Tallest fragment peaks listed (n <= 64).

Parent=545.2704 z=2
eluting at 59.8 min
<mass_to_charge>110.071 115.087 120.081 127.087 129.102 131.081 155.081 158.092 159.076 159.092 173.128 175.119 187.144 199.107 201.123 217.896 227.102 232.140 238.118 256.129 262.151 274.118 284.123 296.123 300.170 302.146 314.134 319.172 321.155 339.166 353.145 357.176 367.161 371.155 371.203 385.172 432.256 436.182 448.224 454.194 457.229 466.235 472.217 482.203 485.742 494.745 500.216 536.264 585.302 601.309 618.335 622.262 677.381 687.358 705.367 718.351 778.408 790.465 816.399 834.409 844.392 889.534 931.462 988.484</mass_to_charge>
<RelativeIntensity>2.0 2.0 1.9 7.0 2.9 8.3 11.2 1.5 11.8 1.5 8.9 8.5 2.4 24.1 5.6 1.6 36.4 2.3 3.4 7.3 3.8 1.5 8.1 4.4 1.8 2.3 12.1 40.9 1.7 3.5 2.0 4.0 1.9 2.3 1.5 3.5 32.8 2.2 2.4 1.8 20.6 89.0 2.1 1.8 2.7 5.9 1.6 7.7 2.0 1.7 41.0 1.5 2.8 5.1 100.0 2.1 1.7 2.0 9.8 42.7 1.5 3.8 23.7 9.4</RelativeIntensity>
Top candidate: TGPESWLGSR
Certainty: 99%
Could also be: none in contention
PTMs: none
Precursor mass error: +1.1 ppm
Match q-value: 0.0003
Source protein: Iron/ascorbate family oxidoreductases (A0A0F7SU30)
Residues: 339-348
Species: Phaffia rhodozyma
Order not shown by the fragments: none
Assignments: 127.087 = internal GP-CO, 131.081 = a2, 155.081 = internal GP, 158.092 = y1-NH3, 159.076 = b2, 159.092 = imm W, 175.119 = y1, 199.107 = internal PE-CO, 227.102 = internal PE, 238.118 = b3-H2O, 256.129 = b3, 262.151 = y2, 274.118 = internal SW, 284.123 = internal GPE, 296.123 = internal PES-H2O, 300.170 = internal WL, 302.146 = y3-NH3, 314.134 = internal PES, 319.172 = y3, 357.176 = a4, 367.161 = b4-H2O, 371.155 = internal GPES, 385.172 = b4, 432.256 = y4, 454.194 = b5-H2O, 457.229 = y8-H2O^2, 466.235 = y8^2, 485.742 = y9-H2O^2, 494.745 = y9^2, 500.216 = internal PESW, 536.264 = parent-H2O^2, 601.309 = y5-NH3, 618.335 = y5, 687.358 = y6-H2O, 705.367 = y6, 816.399 = y7-H2O, 834.409 = y7, 931.462 = y8, 988.484 = y9

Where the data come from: organism=Phaffia rhodozyma. Protein digestion was performed with trypsin. Precursors were fragmented using HCD; instrument: Q Exactive HF-X.